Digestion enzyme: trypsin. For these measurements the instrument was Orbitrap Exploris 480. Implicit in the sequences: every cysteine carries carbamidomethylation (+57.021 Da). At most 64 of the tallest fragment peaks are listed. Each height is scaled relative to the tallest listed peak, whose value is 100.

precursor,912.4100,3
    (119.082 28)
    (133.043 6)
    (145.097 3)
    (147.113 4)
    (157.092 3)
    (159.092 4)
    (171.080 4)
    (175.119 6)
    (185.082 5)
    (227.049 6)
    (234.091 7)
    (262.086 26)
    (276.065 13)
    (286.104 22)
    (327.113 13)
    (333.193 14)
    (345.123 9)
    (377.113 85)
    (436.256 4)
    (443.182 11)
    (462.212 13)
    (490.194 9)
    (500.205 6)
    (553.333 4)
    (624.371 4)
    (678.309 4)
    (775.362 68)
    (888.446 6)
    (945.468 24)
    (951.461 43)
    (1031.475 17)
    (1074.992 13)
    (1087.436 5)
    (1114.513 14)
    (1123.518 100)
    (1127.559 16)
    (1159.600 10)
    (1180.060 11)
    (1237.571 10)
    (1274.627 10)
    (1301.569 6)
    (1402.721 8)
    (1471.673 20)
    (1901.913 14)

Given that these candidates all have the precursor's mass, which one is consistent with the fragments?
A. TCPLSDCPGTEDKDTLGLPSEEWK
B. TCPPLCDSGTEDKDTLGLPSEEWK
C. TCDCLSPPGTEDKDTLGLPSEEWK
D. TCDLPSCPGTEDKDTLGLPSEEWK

D, namely TCDLPSCPGTEDKDTLGLPSEEWK.

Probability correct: 99%
Labelled peaks:
  147.113 y1
  333.193 y2
  678.309 y5
  775.362 y6
  888.446 y7
  945.468 y8
  1159.600 y10
  1274.627 y11
  1402.721 y12
  1901.913 y17
  951.461 y17^2
  1031.475 y18^2
  1074.992 y19^2
  1123.518 y20^2
  1180.060 y21^2
  1237.571 y22^2
  262.086 b2
  377.113 b3
  490.194 b4
  1114.513 y20-H2O^2
  234.091 a2
  276.065 int. CD
  327.113 int. PSC-H2O
  345.123 int. PSC
  133.043 Imm-C(cam)
  159.092 Imm-W